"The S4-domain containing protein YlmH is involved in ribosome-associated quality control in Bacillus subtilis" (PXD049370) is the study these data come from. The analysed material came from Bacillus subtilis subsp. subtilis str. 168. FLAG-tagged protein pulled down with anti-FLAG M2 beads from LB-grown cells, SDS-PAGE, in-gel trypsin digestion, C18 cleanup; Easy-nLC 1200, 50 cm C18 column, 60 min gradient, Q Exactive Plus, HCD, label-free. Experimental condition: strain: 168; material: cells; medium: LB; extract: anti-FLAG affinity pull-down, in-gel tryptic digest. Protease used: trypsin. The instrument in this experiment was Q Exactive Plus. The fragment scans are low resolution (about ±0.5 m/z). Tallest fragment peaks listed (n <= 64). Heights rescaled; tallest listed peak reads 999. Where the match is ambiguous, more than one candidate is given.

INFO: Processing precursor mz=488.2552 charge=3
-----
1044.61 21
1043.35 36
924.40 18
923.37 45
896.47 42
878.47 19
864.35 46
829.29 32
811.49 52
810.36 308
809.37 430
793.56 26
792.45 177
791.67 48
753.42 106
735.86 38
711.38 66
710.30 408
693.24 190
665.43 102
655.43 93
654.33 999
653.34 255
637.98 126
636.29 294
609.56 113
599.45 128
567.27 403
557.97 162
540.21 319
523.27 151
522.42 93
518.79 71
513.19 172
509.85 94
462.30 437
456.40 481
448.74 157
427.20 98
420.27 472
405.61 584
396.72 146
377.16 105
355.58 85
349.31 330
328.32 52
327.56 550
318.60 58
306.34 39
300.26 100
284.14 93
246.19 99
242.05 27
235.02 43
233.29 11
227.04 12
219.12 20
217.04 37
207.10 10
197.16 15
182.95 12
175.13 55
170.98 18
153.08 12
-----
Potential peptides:
1. LGANAILGVSM[Oxidation]ACAR, probability 99%
Modified residues: oxidation on M11 | Elemental formula: C60H107N19O19S2 | Precursor mass error: +0.4 ppm | Bonds covered: 10 of 14 | From protein: Enolase (eno, P37869) | Residues: 106-120 | Organism: Bacillus subtilis | Order taken from the database: L1-A3, N4-A5, A14-R15
Fragment annotation:
246.19	y2
349.31	y3
420.27	y4
567.27	y5
284.14	y5++
654.33	y6
753.42	y7
377.16	y7++
923.37	y9
462.30	y9++
518.79	y10++
242.05	b3
427.20	b5
540.21	b6
653.34	b7
327.56	b7++
710.30	b8
355.58	b8++
809.37	b9
896.47	b10
448.74	b10++
557.97	b12++
609.56	b13++
509.85	y10-H2O++
637.98	y13-H2O++
523.27	b6-NH3
513.19	b11-H2O++
405.61	y8++ or b9++
522.42	b11++ or b6-H2O
792.45	b9-NH3 or y8-H2O
655.43	y6 M+1
711.38	b8 M+1
924.40	y9 M+1